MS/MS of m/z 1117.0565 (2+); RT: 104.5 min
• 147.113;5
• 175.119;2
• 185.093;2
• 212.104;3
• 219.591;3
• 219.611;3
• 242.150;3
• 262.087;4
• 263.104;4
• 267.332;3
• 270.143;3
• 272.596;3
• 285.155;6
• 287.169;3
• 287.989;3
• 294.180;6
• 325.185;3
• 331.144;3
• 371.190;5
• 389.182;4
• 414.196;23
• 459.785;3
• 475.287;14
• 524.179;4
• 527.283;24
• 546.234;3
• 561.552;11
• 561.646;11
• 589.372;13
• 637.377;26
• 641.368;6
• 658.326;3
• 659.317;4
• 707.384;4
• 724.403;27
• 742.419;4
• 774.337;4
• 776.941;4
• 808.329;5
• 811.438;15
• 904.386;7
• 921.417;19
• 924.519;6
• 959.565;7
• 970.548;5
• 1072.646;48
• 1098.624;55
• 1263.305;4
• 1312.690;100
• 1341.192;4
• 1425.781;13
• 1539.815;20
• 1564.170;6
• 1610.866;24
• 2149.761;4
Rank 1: FDTC(cam)VANLPYQISSPFVFK, 99%
Monoisotopic mass: 2232.0925 Da; Precursor mass error: +2.6 ppm; Share of listed intensity explained: 52%; Source protein: Dimethyladenosine transferase (DIMT1, Q9UNQ2); Taxon: Homo sapiens; Order taken from the database: F1-D2, T3-C4, P9-Q11, P15-V17
Identified fragments: y1 = 147.113 | y2 = 294.180 | y5 = 637.377 | y6 = 724.403 | y7 = 811.438 | y8 = 924.519 | y11 = 1312.690 | y12 = 1425.781 | y13 = 1539.815 | y14 = 1610.866 | b2 = 263.104 | b4 = 524.179 | b7 = 808.329 | b8 = 921.417 | y6-NH3 = 707.384 | b8-NH3 = 904.386 | internal SP = 185.093 | internal QI = 242.150 | internal TC(cam) = 262.087 | internal VAN = 285.155 | internal NLP = 325.185 | internal C(cam)VA = 331.144 | internal PYQ = 389.182

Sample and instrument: Sample organism: Homo sapiens. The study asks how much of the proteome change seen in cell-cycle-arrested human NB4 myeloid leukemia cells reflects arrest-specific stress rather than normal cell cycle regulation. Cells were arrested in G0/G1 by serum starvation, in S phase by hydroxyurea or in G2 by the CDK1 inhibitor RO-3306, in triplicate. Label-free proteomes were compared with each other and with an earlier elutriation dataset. Sample conditions: strain: NB4; material: cells; medium: RPMI-1640; method: label-free nanoLC-MS/MS, Q Exactive, Top10 HCD. Fragmentation mode: HCD.